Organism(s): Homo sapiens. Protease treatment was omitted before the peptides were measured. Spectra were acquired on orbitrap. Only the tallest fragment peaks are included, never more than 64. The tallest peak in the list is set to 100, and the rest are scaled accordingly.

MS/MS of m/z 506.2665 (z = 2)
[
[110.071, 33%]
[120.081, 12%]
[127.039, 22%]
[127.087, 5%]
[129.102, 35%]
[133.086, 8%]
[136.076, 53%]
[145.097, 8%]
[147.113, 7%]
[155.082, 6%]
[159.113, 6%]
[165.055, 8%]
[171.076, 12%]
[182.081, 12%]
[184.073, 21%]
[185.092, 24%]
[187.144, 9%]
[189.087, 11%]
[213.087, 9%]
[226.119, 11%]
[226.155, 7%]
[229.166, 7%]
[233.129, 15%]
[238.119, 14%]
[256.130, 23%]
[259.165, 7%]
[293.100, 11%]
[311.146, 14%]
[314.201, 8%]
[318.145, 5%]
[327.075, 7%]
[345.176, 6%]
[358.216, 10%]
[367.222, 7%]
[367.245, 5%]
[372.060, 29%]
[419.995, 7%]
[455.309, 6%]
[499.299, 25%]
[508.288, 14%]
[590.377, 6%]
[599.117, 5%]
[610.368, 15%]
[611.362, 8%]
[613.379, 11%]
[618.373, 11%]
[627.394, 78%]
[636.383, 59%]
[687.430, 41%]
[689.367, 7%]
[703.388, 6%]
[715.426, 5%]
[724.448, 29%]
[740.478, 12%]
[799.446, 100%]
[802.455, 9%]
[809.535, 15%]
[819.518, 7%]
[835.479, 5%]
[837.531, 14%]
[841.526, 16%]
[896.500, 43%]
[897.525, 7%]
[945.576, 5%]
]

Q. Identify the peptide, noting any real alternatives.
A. DPYKRAVY [very strong]

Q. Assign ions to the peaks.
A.
ion	m/z
imm(Y)	136.076
y1	182.081
a2	185.092
b2	213.087
internal KRAV	455.309
y4	508.288
y5	636.383
internal PYKRAV	715.426
y6	799.446
y7	896.500

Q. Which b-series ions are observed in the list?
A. b2.

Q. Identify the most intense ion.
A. The peak at m/z 799.446 is the ion y6, which here means the last 6 residues (YKRAVY), charge 1+.